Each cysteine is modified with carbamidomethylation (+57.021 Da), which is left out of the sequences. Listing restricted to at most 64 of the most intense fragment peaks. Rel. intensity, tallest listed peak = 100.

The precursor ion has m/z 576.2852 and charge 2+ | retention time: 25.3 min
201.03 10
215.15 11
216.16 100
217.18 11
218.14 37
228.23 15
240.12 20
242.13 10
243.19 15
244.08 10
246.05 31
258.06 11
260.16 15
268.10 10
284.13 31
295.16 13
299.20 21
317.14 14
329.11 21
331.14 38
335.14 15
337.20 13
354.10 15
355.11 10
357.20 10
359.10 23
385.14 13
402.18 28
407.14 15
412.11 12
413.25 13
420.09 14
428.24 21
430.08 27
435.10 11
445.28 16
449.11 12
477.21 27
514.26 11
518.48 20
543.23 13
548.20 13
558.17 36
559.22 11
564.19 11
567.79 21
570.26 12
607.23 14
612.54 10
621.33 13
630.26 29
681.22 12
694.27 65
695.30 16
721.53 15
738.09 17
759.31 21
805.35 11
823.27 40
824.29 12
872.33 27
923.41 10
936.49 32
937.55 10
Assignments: {"b2": 216.16, "y6": 694.27, "y7": 823.27, "y8": 936.49, "a4": 430.08, "b3": 329.11, "y6 isotope": 695.30, "y2": 260.16, "y3": 407.14, "y5": 607.23, "y7 isotope": 824.29, "y2-H2O": 242.13, "y8 isotope": 937.55}
Match: TNLESAEM(+15.99)IK
Match probability: 99%
Alternatives: none
Molecular formula: C47H82N12O19S
Theoretical neutral mass: 1150.5540 Da
Cleavages seen: 6 of 9
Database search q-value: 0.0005
Protein: UDP-glucose 6-dehydrogenase TuaD (tuaD, O32271)
Organism: Bacillus subtilis
Order not fixed by the main ion series: T1-N2, A6-E7, I9-K10

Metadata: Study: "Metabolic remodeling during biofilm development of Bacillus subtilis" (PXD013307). Organism(s): Bacillus subtilis subsp. subtilis NCIB 3610 = ATCC 6051 = DSM 10. Conditions of this sample: strain: NCIB 3610; material: pellicle biofilm cells; time: 28 h. The proteins had been digested by trypsin. The technique used to fragment the peptides was HCD. MS2 resolution: low (0.5 m/z tolerance).